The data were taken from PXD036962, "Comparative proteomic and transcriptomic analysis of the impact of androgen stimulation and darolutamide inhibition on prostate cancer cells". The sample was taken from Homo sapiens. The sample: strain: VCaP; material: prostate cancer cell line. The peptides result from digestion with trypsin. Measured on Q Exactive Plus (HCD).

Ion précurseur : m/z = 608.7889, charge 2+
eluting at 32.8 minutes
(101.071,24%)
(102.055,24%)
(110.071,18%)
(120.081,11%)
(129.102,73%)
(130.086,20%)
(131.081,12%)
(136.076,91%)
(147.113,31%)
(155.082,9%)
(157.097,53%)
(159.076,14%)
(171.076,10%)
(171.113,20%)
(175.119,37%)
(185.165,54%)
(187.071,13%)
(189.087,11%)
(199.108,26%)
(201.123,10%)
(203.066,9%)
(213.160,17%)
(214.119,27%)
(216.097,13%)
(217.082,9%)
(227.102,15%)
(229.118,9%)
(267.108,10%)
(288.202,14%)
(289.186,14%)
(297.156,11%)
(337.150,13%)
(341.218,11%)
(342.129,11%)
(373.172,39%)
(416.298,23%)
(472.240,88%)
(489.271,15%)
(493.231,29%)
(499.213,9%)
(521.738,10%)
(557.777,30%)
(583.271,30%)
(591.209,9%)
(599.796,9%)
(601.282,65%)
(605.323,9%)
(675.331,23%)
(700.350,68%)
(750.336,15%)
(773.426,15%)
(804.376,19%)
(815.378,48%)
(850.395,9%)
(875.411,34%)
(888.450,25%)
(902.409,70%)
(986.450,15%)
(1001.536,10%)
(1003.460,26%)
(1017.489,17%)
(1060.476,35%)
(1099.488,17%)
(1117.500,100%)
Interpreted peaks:
102.055,immonium E
129.102,a(2)
130.086,y(1)-NH3
131.081,internal GT-CO
147.113,y(1)
157.097,b(2)
159.076,internal GT
171.076,internal TS-H2O
189.087,internal TS
201.123,internal VE-CO
203.066,internal SD
214.119,b(3)
216.097,internal GGT
229.118,internal VE
297.156,b(4)-H2O
373.172,y(3)
472.240,y(4)
493.231,y(9)-H2O 2+
499.213,b(6)-H2O
521.738,y(10)-H2O 2+
583.271,y(5)-H2O
601.282,y(5)
700.350,y(6)
815.378,y(7)
902.409,y(8)
1003.460,y(9)
1060.476,y(10)
1099.488,y(11)-H2O
1117.500,y(11)
Interpretation: VGGTSDVEVN[Ammonia-loss]EK
ID confidence: fair, 75%